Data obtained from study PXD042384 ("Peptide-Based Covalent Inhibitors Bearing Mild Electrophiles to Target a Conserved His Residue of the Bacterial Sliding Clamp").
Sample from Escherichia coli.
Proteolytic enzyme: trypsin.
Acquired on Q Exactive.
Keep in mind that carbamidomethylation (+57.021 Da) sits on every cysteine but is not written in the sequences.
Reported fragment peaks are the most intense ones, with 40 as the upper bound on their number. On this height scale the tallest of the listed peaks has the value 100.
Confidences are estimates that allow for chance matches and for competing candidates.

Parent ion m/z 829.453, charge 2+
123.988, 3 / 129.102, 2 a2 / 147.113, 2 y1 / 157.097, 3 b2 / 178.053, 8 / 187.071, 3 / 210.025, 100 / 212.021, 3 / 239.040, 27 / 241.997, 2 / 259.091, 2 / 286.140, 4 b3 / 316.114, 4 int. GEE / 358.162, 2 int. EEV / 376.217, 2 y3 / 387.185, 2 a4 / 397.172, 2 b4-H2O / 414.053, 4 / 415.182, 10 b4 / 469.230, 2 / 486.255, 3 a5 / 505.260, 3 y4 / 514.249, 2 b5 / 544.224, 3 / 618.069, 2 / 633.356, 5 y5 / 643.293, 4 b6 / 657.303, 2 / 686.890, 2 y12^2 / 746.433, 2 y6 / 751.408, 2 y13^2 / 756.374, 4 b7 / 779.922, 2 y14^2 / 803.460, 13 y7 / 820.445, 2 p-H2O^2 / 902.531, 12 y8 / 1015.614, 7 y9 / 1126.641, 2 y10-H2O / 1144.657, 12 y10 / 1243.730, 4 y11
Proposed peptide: VGEEVEIVGIKETQK
P(correct): 0.99
Lower-ranked matches: none in contention
Modified residues: none
Calculated monoisotopic mass: 1656.8934 Da
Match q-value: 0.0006
From protein: Elongation factor Tu (tufA, P0A6N3)
Species: Escherichia coli
Residues the ladder does not order: T13-Q14